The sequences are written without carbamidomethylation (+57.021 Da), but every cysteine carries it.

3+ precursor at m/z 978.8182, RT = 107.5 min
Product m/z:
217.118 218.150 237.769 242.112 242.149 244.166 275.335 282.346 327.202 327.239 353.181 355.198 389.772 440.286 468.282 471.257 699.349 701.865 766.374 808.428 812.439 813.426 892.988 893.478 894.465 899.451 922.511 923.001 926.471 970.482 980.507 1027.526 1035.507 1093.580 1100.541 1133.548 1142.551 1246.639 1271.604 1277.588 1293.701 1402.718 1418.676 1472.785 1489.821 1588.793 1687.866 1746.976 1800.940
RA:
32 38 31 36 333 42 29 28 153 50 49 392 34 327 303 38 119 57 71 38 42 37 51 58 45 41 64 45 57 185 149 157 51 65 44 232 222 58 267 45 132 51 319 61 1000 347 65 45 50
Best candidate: IGALQEASEAYLVGLFEDTNLCAIHAK as its M+1 isotope
Confidence: very likely, 90%
Modified residues: only the fixed ones; Bonds covered: 15 of 26; Protein: Histone H3.3 (H3-3A, P84243); Species: Homo sapiens; Neutral mass: 2933.433 Da (M+1 peak)
Ions assigned:
y14: 1588.793
b3: 242.149
y12: 1418.676
y11: 1271.604
b11: 1133.548
y10: 1142.551
b10: 970.482
y9: 1027.526
y6: 699.349
y13 2+: 766.374
y15: 1687.866
b12: 1246.639
y8: 926.471
b14: 1402.718
y16: 1800.940
y7: 812.439
b9: 899.451
y2: 218.150

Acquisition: In terms of species, the sample is from Homo sapiens. Experimental condition: material: lung tissue; clinical group: lung adenocarcinoma tumor; method: nanoLC-MS/MS, Q Exactive Plus, data-dependent, label-free. Tandem mass spectra were obtained by HCD.